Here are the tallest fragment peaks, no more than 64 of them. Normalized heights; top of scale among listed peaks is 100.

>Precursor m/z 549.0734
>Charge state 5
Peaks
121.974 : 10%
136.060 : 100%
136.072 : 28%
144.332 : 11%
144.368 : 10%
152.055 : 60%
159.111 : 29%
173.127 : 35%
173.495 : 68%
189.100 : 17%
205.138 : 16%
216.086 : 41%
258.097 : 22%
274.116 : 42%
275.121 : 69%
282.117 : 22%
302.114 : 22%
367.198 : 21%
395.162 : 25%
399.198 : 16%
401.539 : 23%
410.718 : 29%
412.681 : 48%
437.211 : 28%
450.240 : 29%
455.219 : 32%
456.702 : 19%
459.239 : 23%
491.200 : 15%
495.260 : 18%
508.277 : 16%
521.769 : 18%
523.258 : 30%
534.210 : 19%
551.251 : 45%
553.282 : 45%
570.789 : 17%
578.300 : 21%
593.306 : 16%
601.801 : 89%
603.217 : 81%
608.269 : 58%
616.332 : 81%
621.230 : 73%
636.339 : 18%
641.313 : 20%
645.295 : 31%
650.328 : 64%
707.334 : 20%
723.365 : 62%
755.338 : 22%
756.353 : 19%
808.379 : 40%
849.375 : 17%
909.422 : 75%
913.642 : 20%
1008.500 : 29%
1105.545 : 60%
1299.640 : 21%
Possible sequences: unassigned
Precursor neutral mass: 2740.331 Da

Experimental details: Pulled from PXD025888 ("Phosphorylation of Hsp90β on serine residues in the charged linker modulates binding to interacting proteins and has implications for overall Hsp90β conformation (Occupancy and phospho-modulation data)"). Sampled organism(s): Homo sapiens. The mass spectrometer was Orbitrap Fusion.